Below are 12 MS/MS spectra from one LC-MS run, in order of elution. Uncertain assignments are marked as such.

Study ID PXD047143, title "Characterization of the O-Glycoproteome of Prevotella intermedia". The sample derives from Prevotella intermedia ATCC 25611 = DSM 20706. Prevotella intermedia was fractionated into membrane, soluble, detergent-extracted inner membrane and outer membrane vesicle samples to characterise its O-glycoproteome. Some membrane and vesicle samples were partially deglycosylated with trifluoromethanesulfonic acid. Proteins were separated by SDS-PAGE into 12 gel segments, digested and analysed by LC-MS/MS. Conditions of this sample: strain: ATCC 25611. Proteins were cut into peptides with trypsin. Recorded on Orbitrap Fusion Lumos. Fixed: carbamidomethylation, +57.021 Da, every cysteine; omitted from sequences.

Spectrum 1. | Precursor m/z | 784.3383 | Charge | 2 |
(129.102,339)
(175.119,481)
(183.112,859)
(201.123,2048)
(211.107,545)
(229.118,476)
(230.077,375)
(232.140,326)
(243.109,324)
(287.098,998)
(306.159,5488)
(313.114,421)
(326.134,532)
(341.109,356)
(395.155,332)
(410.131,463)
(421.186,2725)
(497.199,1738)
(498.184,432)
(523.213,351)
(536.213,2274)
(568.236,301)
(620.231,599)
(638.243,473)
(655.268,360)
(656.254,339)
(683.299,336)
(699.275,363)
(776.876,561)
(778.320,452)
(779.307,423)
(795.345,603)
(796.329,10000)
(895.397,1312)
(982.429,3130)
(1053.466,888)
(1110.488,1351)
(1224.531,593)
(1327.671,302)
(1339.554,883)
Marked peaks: 175.119 (y(1) +R); 306.159 (y(2) +M); 421.186 (y(3) +D); 536.213 (y(4) +N(+0.98)); 699.275 (y(5) +Y); 796.329 (y(6) +P); 895.397 (y(7) +V); 982.429 (y(8) +S); 1053.466 (y(9) +A); 1110.488 (y(10) +G); 1224.531 (y(11) +N); 1339.554 (y(12) +D); 229.118 (b(2) +EV); 778.320 (y(6)-H2O); 779.307 (y(6)-NH3); 211.107 (b(2)-H2O); 326.134 (b(3)-H2O); 497.199 (b(5)-H2O); 498.184 (b(5)-NH3); 568.236 (b(6)-H2O); 655.268 (b(7)-H2O); 656.254 (b(7)-NH3); 201.123 (a(2)); 230.077 (internal DN); 243.109 (internal NGA); 287.098 (internal DNG)
Best candidate: EVDNGASVPYN(+0.98)DMR
Estimated confidence: firm, 99%
Molecular formula: C64H98N18O26S; Calculated monoisotopic mass: 1566.6620 Da; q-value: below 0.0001; Measured neutral mass: 1566.662 Da

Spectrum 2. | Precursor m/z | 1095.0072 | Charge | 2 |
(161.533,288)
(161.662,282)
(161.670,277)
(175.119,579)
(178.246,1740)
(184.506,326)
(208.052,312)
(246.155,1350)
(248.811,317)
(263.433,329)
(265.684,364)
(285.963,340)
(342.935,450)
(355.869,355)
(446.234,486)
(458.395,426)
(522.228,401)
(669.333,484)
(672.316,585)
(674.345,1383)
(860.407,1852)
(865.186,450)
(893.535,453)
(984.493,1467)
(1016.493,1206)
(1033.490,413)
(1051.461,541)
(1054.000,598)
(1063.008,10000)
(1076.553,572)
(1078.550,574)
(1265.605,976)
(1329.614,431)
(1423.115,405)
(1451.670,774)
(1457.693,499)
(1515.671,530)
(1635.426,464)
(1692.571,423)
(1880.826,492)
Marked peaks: 175.119 (y(1) +R); 246.155 (y(2) +A); 446.234 (y(4) +AE); 674.345 (y(6) +VE); 860.407 (y(8) +AD); 1016.493 (y(18) 2+); 669.333 (b(5)); 1329.614 (b(11)); 1515.671 (b(13) +AD); 984.493 (y(18)-CH4SO 2+); 1265.605 (b(11)-CH4SO); 1451.670 (b(13)-CH4SO); 1063.008 (precursor-CH4SO 2+)
Best candidate: (+42.01)-DQQVRPSM(+15.99)ITDADVEAEAR
Estimated confidence: speculative, 35%
Measured neutral mass: 2188.000 Da

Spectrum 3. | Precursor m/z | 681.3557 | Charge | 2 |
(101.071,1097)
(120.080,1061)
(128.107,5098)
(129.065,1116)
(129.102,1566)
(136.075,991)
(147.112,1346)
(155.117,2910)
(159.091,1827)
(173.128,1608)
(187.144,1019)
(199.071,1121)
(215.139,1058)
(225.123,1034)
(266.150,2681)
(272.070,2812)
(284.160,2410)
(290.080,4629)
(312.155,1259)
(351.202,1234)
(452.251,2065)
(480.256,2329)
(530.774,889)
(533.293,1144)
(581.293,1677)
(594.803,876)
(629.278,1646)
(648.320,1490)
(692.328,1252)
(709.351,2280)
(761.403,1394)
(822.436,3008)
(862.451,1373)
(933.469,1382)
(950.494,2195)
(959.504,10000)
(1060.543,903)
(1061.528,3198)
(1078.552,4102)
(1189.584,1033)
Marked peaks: 147.112 (y(1) +K); 351.202 (y(3) +GF); 452.251 (y(4) +T); 581.293 (y(5) +E); 709.351 (y(6) +Q); 822.436 (y(7) +L); 950.494 (y(8) +Q); 1078.552 (y(9) +Q); 284.160 (b(2) +(+42.01)-LQ); 129.102 (y(1)-H2O); 692.328 (y(6)-NH3); 933.469 (y(8)-NH3); 1060.543 (y(9)-H2O); 1061.528 (y(9)-NH3); 530.774 (y(9)-H2O 2+); 1189.584 (y(10)-NH3); 594.803 (y(10)-H2O 2+); 266.150 (b(2)-H2O); 128.107 (a(1)); 101.071 (immonium Q); 120.080 (immonium F)
Best candidate: (+42.01)-LQQQLQETGFK
Estimated confidence: fair, 75%
Measured neutral mass: 1360.697 Da

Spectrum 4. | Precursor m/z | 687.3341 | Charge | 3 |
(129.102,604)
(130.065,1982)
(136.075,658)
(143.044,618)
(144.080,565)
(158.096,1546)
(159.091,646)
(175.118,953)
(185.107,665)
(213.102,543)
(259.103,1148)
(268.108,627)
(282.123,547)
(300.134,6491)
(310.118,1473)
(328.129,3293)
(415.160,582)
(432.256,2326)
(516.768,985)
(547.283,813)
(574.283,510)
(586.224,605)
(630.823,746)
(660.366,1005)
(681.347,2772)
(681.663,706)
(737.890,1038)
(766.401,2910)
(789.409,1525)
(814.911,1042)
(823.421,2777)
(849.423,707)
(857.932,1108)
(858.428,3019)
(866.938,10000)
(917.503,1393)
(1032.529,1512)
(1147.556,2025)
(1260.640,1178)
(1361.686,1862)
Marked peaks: 175.118 (y(1) +R); 432.256 (y(3) +KE); 547.283 (y(4) +D); 660.366 (y(5) +I); 789.409 (y(6) +E); 917.503 (y(7) +K); 1032.529 (y(8) +D); 516.768 (y(8) 2+); 1147.556 (y(9) +D); 574.283 (y(9) 2+); 1260.640 (y(10) +L); 630.823 (y(10) 2+); 1361.686 (y(11) +T); 681.347 (y(11) 2+); 737.890 (y(12) 2+ +L); 766.401 (y(13) 2+ +G); 823.421 (y(14) 2+ +N); 866.938 (y(15) 2+ +S); 328.129 (b(2) +(+26.02)-DW); 415.160 (b(3) +S); 586.224 (b(5) +NG); 814.911 (y(14)-NH3 2+); 857.932 (y(15)-H2O 2+); 858.428 (y(15)-NH3 2+); 310.118 (b(2)-H2O); 300.134 (a(2)); 681.663 (precursor-NH3 3+); 259.103 (internal SNG); 159.091 (immonium W)
Best candidate: (+26.02)-DWSNGLTLDDKEIDKER
Estimated confidence: good, 85%
Calculated monoisotopic mass: 2058.9858 Da; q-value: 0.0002; Measured neutral mass: 2058.980 Da

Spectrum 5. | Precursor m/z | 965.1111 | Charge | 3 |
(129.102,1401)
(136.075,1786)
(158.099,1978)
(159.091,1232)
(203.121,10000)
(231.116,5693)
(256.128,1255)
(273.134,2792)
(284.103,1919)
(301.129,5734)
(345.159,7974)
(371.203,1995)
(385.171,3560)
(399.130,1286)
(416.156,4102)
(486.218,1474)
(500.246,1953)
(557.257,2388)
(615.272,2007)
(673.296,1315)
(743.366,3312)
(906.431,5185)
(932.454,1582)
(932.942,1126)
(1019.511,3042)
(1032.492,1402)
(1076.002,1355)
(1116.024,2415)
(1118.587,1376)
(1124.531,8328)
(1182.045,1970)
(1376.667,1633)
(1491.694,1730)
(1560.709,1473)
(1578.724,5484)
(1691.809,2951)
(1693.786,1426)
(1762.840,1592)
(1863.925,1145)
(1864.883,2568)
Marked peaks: no ion series assigned
Best candidate: unassigned
Measured neutral mass: 2892.311 Da

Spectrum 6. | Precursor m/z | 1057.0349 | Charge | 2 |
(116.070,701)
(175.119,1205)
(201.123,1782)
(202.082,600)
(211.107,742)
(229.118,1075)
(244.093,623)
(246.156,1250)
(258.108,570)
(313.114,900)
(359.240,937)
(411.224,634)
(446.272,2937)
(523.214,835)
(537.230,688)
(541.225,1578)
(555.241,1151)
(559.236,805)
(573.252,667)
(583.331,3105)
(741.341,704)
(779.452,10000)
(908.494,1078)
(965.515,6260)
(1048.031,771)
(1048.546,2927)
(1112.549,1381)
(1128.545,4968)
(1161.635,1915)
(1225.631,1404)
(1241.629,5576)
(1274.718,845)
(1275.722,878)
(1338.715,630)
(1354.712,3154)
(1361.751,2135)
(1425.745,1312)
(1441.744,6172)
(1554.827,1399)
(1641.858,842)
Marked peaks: 175.119 (y(1) +R); 246.156 (y(2) +A); 359.240 (y(3) +I); 446.272 (y(4) +S); 583.331 (y(5) +H); 779.452 (y(7) +PV); 908.494 (y(8) +E); 965.515 (y(9) +G); 1128.545 (y(10) +M(+31.99)); 1241.629 (y(11) +L); 1354.712 (y(12) +L); 1441.744 (y(13) +S); 1554.827 (y(14) +L); 1641.858 (y(15) +S); 229.118 (b(2) +EV); 559.236 (b(5) +ENS); 211.107 (b(2)-H2O); 541.225 (b(5)-H2O); 741.341 (b(7)-H2O); 201.123 (a(2)); 1048.031 (precursor-H2O 2+); 202.082 (internal NS); 244.093 (internal EN)
Best candidate: EVENSLSLLM(+31.99)GEPVHSIAR
Estimated confidence: good, 90%
Molecular formula: C89H149N25O32S; Calculated monoisotopic mass: 2112.0521 Da; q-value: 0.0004; Measured neutral mass: 2112.055 Da

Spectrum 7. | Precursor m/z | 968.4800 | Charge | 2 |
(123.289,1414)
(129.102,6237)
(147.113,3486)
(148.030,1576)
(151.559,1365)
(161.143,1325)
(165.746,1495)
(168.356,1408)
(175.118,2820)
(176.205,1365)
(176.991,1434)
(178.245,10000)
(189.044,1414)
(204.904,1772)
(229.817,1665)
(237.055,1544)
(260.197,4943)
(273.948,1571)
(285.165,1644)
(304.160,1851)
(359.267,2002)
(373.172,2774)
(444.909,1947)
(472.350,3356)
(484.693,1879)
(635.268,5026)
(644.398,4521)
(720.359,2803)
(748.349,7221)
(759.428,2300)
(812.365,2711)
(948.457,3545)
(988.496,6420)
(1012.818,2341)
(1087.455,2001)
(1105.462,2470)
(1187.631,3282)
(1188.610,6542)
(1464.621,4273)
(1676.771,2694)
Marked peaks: 147.113 (y(1) +K); 260.197 (y(2) +I); 359.267 (y(3) +V); 472.350 (y(4) +L); 644.398 (y(6) +GD); 759.428 (y(7) +D); 988.496 (y(9) +NN(+0.98)); 1188.610 (y(11) +SI); 373.172 (b(3) +KED); 635.268 (b(5) +FD); 748.349 (b(6) +I); 948.457 (b(8) +SI); 1464.621 (b(13)); 1676.771 (b(15) +LV); 129.102 (y(1)-H2O); 720.359 (a(6))
Best candidate: KEDFDISINN(+0.98)DGDLVIK
Estimated confidence: fair, 80%
Runners-up: KEDFDISIN(+0.98)NDGDLVIK (speculative, 20%)
Localization is not certain.
Measured neutral mass: 1934.945 Da

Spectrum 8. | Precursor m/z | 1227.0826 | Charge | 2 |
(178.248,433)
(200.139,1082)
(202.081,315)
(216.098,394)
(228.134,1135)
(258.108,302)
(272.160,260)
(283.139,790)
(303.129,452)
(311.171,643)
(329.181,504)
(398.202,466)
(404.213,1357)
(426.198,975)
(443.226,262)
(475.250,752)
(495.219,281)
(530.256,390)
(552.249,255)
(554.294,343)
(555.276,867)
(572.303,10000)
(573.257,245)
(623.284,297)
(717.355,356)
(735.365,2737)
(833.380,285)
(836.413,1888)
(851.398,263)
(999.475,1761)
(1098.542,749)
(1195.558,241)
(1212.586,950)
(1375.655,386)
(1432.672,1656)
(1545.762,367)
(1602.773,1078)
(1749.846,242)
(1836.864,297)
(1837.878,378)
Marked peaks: 404.213 (y(3) +NE(+14.02)K); 475.250 (y(4) +A); 572.303 (y(5) +P); 735.365 (y(6) +Y); 836.413 (y(7) +T); 999.475 (y(8) +Y); 1098.542 (y(9) +V); 1212.586 (y(10) +N); 1375.655 (y(11) +Y); 1432.672 (y(12) +G); 1545.762 (y(13) +L); 1602.773 (y(14) +G); 1749.846 (y(15) +F); 1836.864 (y(16) +S); 228.134 (b(2) +NL); 329.181 (b(3) +T); 443.226 (b(4) +N); 530.256 (b(5) +S); 272.160 (y(2)-H2O); 554.294 (y(5)-H2O); 555.276 (y(5)-NH3); 717.355 (y(6)-H2O); 1195.558 (y(10)-NH3); 311.171 (b(3)-H2O); 426.198 (b(4)-NH3); 833.380 (b(8)-H2O); 200.139 (a(2)); 202.081 (internal NS); 216.098 (internal TN); 258.108 (internal NE(+14.02)); 283.139 (internal PAN); 303.129 (internal TNS); 1837.878 (y(16) isotope)
Best candidate: NLTNSSSFGLGYNVYTYPANE(+14.02)K
Estimated confidence: good, 90%
Molecular formula: C110H161N27O37; Calculated monoisotopic mass: 2452.1547 Da; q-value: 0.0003; Measured neutral mass: 2452.151 Da

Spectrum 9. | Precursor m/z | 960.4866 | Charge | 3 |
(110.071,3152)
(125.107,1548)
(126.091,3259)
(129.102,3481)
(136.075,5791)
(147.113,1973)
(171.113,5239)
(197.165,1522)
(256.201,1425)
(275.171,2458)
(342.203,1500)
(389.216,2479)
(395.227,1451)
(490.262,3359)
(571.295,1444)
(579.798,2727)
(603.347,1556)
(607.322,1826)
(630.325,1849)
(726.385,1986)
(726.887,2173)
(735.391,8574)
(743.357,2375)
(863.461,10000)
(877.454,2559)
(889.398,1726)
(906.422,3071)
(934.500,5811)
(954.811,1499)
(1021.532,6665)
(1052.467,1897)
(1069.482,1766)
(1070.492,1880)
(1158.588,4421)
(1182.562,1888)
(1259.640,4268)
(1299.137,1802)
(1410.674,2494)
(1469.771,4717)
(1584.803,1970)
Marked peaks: 147.113 (y(1) +K); 275.171 (y(3) +GA); 389.216 (y(4) +N); 490.262 (y(5) +T); 603.347 (y(6) +L); 863.461 (y(8) +PY); 934.500 (y(9) +A); 1021.532 (y(10) +S); 1158.588 (y(11) +H); 579.798 (y(11) 2+); 1259.640 (y(12) +T); 630.325 (y(12) 2+); 1469.771 (y(14) +PL); 735.391 (y(14) 2+); 1584.803 (y(15) +D); 171.113 (b(1) +(+42.01)-K); 743.357 (b(6)); 906.422 (b(7) +Y); 1069.482 (b(8) +Y); 1182.562 (b(9) +L); 1410.674 (b(11) +ID); 129.102 (y(1)-H2O); 726.385 (y(14)-H2O 2+); 395.227 (b(3)-H2O); 889.398 (b(7)-NH3); 256.201 (a(2)); 954.811 (precursor-NH3 3+); 342.203 (internal LID); 607.322 (internal PLTHSA); 110.071 (immonium H); 136.075 (immonium Y); 726.887 (y(14)-H2O 2+ isotope); 1070.492 (b(8) isotope)
Best candidate: (+42.01)-KIESNEYYLIDPLTHSAPYLTNGAK
Estimated confidence: good, 90%
Molecular formula: C131H199N31O42; Calculated monoisotopic mass: 2878.4389 Da; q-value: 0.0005; Measured neutral mass: 2878.438 Da

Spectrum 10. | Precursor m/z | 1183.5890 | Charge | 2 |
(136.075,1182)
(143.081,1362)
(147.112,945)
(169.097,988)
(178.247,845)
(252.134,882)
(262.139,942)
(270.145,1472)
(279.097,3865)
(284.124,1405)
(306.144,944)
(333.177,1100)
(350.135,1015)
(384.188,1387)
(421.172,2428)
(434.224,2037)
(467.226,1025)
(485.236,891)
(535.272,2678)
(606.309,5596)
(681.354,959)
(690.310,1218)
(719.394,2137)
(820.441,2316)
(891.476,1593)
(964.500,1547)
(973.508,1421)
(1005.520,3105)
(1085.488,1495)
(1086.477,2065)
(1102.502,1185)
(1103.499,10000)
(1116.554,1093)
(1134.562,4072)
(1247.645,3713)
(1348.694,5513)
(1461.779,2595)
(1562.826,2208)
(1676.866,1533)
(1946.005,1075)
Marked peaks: no ion series assigned
Best candidate: no reliable match
Measured neutral mass: 2365.163 Da

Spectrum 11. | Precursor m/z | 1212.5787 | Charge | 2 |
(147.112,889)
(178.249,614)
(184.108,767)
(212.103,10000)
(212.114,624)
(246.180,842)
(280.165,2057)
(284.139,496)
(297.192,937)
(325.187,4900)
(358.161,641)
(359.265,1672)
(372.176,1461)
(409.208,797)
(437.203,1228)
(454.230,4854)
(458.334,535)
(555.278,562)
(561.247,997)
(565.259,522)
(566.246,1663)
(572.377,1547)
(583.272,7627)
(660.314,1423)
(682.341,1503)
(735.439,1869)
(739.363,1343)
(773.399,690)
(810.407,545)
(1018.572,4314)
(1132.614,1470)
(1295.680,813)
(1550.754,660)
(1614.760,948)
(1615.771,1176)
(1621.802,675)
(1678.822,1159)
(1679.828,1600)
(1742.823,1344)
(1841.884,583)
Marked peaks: 147.112 (y(1) +K); 246.180 (y(2) +V); 359.265 (y(3) +L); 458.334 (y(4) +V); 572.377 (y(5) +N); 735.439 (y(6) +Y); 1018.572 (y(8) +PW); 1132.614 (y(9) +N); 1295.680 (y(10) +Y); 1614.760 (y(13) +GDM(+15.99)); 1742.823 (y(15) +GA); 1841.884 (y(16) +V); 212.103 (b(2) +(+26.02)-AN); 325.187 (b(3) +I); 454.230 (b(4) +E); 583.272 (b(5) +E); 682.341 (b(6) +V); 739.363 (b(7) +G); 810.407 (b(8) +A); 1550.754 (y(13)-CH4SO); 1621.802 (y(14)-CH4SO); 1678.822 (y(15)-CH4SO); 437.203 (b(4)-NH3); 565.259 (b(5)-H2O); 566.246 (b(5)-NH3); 184.108 (a(2)); 297.192 (a(3)); 555.278 (a(5)); 284.139 (internal PW); 358.161 (internal EEV); 372.176 (internal IEE); 561.247 (internal YNPW); 660.314 (internal PWYNV); 773.399 (internal PWYNVL); 1615.771 (y(13) isotope); 1679.828 (y(15)-CH4SO isotope)
Best candidate: (+26.02)-ANIEEVGAGDM(+15.99)YNPWYNVLVK
Estimated confidence: good, 85%
Calculated monoisotopic mass: 2423.1467 Da; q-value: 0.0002; Measured neutral mass: 2423.143 Da

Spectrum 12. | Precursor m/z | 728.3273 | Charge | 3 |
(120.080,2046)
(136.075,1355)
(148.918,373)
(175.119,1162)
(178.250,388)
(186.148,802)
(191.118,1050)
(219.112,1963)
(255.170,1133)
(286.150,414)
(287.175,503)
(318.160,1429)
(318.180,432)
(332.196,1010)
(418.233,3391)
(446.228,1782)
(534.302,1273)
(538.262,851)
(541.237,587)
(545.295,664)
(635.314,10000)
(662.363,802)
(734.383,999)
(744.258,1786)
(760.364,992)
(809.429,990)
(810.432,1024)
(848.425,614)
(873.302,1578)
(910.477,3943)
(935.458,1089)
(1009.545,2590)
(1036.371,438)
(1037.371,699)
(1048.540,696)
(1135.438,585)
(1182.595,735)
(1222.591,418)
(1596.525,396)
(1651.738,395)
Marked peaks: 175.119 (y(1) +R); 538.262 (y(4) +AYE); 635.314 (y(5) +P); 318.160 (y(5) 2+); 734.383 (y(6) +V); 848.425 (y(7) +N); 935.458 (y(8) +S); 1048.540 (y(9) +L); 219.112 (b(2) +FA); 332.196 (b(3) +L); 744.258 (b(6) +LD(+52.91)M); 873.302 (b(7) +E); 1036.371 (b(8) +Y); 1135.438 (b(9) +V); 286.150 (y(2)-H2O); 191.118 (a(2)); 120.080 (immonium F); 136.075 (immonium Y)
Best candidate: FALLDMEYVLSNVPAYER and an iron(III) ion in place of three protons (+52.911 Da), position not fixed by the fragments
Estimated confidence: good, 90%
Measured neutral mass: 2181.960 Da